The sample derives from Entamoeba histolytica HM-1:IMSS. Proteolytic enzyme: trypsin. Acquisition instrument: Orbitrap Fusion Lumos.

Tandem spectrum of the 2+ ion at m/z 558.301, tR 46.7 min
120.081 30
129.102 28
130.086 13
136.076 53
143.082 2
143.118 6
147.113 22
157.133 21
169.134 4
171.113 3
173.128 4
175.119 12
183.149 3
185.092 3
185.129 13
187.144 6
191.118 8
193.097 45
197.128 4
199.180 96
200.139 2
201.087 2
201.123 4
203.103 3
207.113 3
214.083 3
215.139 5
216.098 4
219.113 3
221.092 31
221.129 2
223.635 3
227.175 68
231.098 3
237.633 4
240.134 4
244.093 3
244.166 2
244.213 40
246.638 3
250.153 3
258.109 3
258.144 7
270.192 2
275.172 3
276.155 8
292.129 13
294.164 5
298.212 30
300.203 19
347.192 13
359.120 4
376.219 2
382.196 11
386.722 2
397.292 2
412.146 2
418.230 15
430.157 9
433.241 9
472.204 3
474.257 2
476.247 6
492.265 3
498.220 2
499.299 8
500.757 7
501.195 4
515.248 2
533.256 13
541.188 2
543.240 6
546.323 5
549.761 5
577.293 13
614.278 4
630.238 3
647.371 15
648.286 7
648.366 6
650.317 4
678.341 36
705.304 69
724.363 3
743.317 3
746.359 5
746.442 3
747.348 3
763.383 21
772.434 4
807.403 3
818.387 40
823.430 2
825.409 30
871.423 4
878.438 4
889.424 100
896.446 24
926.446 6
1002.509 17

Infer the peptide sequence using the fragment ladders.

Charge 2+ and m/z 558.301 put the neutral mass of the precursor at 1114.587 Da.

y series, reading in from the C-terminus, initial value water plus a proton (19.018):
y1 147.113: +128.095 = K
y2 276.155: +129.042 = E
y3 347.192: +71.037 = A
y4 418.230: +71.038 = A
y5 533.256: +115.026 = D
y6 648.286: +115.030 = D
y7 705.304: +57.018 = G
y8 818.387: +113.083 = L/I
y9 889.424: +71.037 = A
y10 1002.509: +113.085 = L/I
From: last y ion; to: whole peptide (MH+); difference: 113.09 = L/I

The b series goes from the N-terminus, and its starting value is a proton (1.007):
b2 227.175: +226.168 = maybe L/I + L/I
b3 298.212: +71.037 = A

ILAIGDDAAEK matches; calculated mass 1114.587 Da. Caveat: nothing in these steps tells L from I.

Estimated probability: 0.99
Peaks accounted for: y9 at 889.42 | a2 at 199.18 | y7 at 705.30 | b2 at 227.18 | y8 at 818.39 | b3 at 298.21 | y1-H2O at 129.10 | y1 at 147.11 | int. LA-CO at 157.13 | y10 at 1002.51 | y4 at 418.23 | y3 at 347.19 | y5 at 533.26 | y1-NH3 at 130.09 | int. LA at 185.13 | y2 at 276.16 | y6 at 648.29 | y2-H2O at 258.14 | int. IG-CO at 143.12 | int. GDDA at 359.12 | y9-H2O at 871.42 | int. IG at 171.11 | int. DAA at 258.11 | y5-H2O at 515.25 | int. AE at 201.09 | int. AA at 143.08
Probably mixed in: GYAFTTTAER, 2+, precursor 558.77. Ions: y1 at 175.12 | b2 at 221.09 | b3 at 292.13 | y4 at 476.25 | y5 at 577.29 | y6 at 678.34 | y7 at 825.41 | y8 at 896.45